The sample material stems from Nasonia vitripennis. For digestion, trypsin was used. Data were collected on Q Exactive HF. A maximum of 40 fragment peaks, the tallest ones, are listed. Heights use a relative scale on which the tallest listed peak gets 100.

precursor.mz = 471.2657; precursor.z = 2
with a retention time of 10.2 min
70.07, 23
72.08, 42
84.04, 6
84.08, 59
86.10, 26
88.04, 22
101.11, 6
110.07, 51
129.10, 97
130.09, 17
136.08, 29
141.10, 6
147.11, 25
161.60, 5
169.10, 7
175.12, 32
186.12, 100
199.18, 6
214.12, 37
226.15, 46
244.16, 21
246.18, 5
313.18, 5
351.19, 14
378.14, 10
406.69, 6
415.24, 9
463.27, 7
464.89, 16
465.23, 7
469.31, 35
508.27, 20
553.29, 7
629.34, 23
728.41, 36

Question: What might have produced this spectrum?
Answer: NVVC[+57.0215]PKPK
Confidence: 99%

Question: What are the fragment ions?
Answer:
186.12,a2
129.10,y1-H2O
84.08,imm(K-NH3)
226.15,y2-H2O
72.08,imm(V)
214.12,b2
728.41,y6
469.31,y4
147.11,y1
629.34,y5
70.07,imm(P)
244.16,y2
130.09,y1-NH3
101.11,imm(K)
313.18,b3

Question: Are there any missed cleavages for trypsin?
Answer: Missed cleavages: none.